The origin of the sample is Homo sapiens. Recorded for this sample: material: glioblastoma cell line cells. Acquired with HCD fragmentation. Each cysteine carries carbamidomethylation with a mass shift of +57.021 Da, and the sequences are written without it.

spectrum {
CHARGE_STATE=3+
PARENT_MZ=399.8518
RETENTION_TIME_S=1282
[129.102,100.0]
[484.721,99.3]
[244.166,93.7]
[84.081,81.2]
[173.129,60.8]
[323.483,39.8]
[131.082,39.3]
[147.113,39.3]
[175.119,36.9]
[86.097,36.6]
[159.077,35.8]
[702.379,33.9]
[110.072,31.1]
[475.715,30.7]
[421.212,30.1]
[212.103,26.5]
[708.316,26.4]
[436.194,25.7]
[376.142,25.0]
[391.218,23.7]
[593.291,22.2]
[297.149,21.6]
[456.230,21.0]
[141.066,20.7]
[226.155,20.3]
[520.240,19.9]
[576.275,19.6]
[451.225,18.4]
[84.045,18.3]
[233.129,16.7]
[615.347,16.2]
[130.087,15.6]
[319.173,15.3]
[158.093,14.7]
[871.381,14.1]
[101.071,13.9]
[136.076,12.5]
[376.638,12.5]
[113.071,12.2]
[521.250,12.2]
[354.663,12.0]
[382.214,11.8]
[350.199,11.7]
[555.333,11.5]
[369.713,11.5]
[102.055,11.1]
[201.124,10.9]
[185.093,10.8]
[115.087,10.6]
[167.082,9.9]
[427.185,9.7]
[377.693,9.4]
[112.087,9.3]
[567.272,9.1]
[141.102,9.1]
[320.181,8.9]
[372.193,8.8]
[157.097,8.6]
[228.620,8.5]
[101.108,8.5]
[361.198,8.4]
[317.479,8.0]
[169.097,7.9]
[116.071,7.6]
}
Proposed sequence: ASAPYN[Deamidated]HHGSR
Confidence: confident, 99%
Alternative assignments: none close
PTMs: deamidation on N6 | Chemical formula: C50H72N18O17 | Theoretical neutral mass: 1196.5323 Da | Mass error: +1.1 ppm | Protein match: Cleavage and polyadenylation specificity factor subunit 7 (CPSF7, Q8N684) | Protein positions: 313-323 | Residues whose order the peaks leave open: A1-S2, G9-S10
Peak identities:
m/z 175.119: y1
m/z 319.173: y3
m/z 456.230: y4
m/z 228.620: y4(2+)
m/z 593.291: y5
m/z 297.149: y5(2+)
m/z 708.316: y6
m/z 354.663: y6(2+)
m/z 871.381: y7
m/z 436.194: y7(2+)
m/z 484.721: y8(2+)
m/z 323.483: y8(3+)
m/z 520.240: y9(2+)
m/z 159.077: b2
m/z 158.093: y1-17
m/z 427.185: y7-18(2+)
m/z 475.715: y8-18(2+)
m/z 141.066: b2-18
m/z 212.103: b3-18
m/z 131.082: a2
m/z 110.072: imm H
m/z 112.087: imm R-17
m/z 136.076: imm Y